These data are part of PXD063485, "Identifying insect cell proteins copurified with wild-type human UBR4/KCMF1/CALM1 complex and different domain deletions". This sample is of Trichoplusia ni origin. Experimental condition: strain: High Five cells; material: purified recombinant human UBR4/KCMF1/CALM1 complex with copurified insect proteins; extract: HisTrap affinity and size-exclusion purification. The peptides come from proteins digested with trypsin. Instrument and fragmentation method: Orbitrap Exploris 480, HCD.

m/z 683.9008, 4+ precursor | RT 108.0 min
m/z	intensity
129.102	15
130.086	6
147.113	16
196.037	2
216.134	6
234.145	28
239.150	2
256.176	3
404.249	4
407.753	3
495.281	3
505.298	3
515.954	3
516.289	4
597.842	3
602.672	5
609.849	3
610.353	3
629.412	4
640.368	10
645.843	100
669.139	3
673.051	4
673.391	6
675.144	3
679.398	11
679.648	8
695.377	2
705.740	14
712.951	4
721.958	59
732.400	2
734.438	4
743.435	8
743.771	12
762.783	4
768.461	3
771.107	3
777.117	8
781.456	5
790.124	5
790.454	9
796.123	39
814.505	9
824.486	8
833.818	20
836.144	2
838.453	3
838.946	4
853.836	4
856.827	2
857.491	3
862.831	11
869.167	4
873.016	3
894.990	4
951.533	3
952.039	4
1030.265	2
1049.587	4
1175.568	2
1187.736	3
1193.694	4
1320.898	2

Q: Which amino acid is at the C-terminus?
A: K, lysine.

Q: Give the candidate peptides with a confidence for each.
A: VRELYATRVSDVRFLIPVLTGLSK
How sure: confident

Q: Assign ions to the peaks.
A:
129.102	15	y1-H2O
130.086	6	y1-NH3
147.113	16	y1
196.037	2	unknown
216.134	6	y2-H2O
234.145	28	y2
239.150	2	b2-NH3
256.176	3	b2
404.249	4	y4
407.753	3	y8++
495.281	3	b8++
505.298	3	y5
515.954	3	b13+++
516.289	4	b13+++ isotope
597.842	3	unknown
602.672	5	b15+++
609.849	3	unknown
610.353	3	unknown
629.412	4	unknown
640.368	10	b16+++
645.843	100	b11++
669.139	3	unknown
673.051	4	unknown
673.391	6	unknown
675.144	3	unknown
679.398	11	precursor-H2O++++
679.648	8	precursor-NH3++++
695.377	2	b12++
705.740	14	b18+++
712.951	4	y13-H2O++
721.958	59	y13++
732.400	2	b6
734.438	4	unknown
743.435	8	b19+++
743.771	12	b19+++ isotope
762.783	4	unknown
768.461	3	unknown
771.107	3	unknown
777.117	8	b20+++
781.456	5	unknown
790.124	5	unknown
790.454	9	unknown
796.123	39	b21+++
814.505	9	y8
824.486	8	unknown
833.818	20	b22+++
836.144	2	unknown
838.453	3	b14-NH3++
838.946	4	unknown
853.836	4	unknown
856.827	2	unknown
857.491	3	unknown
862.831	11	b23+++
869.167	4	unknown
873.016	3	unknown
894.990	4	b15-NH3++
951.533	3	b16-NH3++
952.039	4	b16-NH3++ isotope
1030.265	2	unknown
1049.587	4	b18-NH3++
1175.568	2	unknown
1187.736	3	y11
1193.694	4	unknown
1320.898	2	unknown

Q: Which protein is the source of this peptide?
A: Symplekin-like (LOC113503924, A0A7E5WMB0), residues 887 to 910; it is shared, with other genes numbering 1.

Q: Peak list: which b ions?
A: b2, b6, b8, b11, b12, b13, b15, b16, b18, b19, b20, b21, b22 and b23.

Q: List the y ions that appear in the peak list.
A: y1, y2, y4, y5, y8, y11 and y13.

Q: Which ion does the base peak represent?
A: Peak at m/z 645.843, assigned b11++: the first 11 residues (VRELYATRVSD), charge 2+.